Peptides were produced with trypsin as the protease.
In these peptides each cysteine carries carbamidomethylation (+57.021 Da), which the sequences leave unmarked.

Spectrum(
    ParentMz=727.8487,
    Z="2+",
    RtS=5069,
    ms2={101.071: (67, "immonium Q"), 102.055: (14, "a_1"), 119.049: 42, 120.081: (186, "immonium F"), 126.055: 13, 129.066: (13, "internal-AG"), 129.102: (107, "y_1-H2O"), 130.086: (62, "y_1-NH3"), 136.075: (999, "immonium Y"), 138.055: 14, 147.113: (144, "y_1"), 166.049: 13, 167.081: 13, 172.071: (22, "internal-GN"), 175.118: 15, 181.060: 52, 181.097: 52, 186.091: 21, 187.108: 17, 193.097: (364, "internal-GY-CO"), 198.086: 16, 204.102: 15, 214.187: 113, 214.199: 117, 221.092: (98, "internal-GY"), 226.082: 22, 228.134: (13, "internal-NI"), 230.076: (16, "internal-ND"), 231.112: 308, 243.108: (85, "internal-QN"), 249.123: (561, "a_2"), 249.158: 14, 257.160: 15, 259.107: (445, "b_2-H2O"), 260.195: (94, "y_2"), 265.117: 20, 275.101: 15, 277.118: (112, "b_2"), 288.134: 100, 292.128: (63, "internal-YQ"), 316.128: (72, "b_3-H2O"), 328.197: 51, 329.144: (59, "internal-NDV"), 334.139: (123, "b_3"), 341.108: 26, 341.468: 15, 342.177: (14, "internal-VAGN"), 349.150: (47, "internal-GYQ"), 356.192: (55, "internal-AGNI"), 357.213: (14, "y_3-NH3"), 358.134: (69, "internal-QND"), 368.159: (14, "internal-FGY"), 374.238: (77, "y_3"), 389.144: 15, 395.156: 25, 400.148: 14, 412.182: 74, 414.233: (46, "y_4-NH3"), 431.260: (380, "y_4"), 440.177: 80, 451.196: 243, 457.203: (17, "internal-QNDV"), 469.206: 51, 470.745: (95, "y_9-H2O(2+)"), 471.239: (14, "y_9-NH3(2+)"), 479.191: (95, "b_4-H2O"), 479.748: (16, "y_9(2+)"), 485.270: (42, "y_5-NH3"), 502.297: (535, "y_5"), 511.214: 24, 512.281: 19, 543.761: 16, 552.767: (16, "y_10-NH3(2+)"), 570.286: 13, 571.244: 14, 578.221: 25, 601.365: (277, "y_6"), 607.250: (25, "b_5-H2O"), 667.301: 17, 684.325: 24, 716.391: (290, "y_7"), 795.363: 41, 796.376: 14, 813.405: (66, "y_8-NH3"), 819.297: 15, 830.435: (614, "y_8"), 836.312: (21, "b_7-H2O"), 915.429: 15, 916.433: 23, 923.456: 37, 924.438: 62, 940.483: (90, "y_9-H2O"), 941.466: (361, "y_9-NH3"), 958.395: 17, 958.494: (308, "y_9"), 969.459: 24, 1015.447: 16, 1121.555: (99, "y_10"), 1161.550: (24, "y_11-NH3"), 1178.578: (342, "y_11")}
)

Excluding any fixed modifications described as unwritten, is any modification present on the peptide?
Negative.

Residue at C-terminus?
K = lysine.

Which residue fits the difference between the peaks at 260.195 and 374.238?
For a gap of 114.043, the match is asparagine (N), with residue mass 114.043.

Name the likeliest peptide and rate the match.
EFGYQNDVAGNIK
Confidence in the match: near certain
Not ruled out: none found

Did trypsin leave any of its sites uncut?
None present.